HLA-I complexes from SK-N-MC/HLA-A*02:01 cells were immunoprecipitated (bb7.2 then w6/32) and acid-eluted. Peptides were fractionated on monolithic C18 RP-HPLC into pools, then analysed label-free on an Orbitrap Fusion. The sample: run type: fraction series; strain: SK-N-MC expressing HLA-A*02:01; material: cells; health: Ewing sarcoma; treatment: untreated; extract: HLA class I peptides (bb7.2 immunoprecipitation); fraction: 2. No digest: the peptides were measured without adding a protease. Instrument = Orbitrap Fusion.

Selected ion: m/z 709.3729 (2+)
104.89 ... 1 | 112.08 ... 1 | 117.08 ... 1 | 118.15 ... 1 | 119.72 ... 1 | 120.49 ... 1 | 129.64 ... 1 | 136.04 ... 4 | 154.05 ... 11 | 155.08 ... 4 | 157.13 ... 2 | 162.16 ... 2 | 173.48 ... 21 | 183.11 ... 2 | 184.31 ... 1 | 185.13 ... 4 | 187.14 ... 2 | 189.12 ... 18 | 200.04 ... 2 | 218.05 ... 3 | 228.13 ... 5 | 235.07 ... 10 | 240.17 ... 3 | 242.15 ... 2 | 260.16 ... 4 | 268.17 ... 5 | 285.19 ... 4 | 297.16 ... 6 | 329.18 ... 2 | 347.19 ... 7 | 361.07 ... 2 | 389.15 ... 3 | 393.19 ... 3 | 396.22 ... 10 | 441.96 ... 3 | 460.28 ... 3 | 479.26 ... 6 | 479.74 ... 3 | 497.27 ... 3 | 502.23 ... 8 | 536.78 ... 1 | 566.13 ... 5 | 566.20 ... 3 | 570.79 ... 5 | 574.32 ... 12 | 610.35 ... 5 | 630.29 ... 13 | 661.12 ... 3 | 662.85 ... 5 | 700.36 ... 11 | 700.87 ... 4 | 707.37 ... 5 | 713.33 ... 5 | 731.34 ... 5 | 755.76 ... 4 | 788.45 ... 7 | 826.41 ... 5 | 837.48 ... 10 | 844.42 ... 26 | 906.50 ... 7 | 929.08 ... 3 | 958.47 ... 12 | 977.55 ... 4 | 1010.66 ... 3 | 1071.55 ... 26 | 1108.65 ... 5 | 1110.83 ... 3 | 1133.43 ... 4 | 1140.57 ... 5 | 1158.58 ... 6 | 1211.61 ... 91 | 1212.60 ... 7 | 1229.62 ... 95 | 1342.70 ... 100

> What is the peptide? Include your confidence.
SM(ox)PGLQTINLSALG 99%

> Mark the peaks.
mz,ion
155.08,internal-PG
157.13,internal-AL-28
185.13,internal-AL
189.12,y2
228.13,internal-IN
235.07,b2
242.15,y3-18
260.16,y3
268.17,internal-PGL
329.18,y4-18
347.19,y4
389.15,b4
396.22,internal-PGLQ
460.28,y5
497.27,internal-PGLQT
502.23,b5
574.32,y6
610.35,internal-PGLQTI
630.29,b6
700.36,parent-18^2
713.33,b7-18
731.34,b7
788.45,y8
826.41,b8-18
844.42,b8
958.47,b9
1071.55,b10
1140.57,b11-18
1158.58,b11
1211.61,b12-18
1212.60,b12-17
1229.62,b12
1342.70,b13